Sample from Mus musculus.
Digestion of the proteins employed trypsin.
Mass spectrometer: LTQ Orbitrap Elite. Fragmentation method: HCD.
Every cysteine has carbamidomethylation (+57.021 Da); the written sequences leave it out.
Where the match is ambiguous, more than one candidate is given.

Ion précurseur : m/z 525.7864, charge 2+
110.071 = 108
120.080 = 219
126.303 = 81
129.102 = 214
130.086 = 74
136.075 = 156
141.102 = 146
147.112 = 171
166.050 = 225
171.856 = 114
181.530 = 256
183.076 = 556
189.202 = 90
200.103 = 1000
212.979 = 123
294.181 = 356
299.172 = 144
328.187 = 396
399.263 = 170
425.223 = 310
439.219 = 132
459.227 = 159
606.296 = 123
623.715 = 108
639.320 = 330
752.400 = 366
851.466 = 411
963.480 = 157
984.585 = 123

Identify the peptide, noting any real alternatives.
#1 AQVLDVMFK (confidence 99%)

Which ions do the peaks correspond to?
200.103 is b2, 183.076 is b2-NH3, 851.466 is y7, 328.187 is int VLD, 752.400 is y6, 294.181 is y2, 639.320 is y5, 425.223 is y3, 120.080 is immonium F, 129.102 is y1-H2O, 147.112 is y1, 459.227 is int LDVM, 299.172 is b3, 130.086 is y1-NH3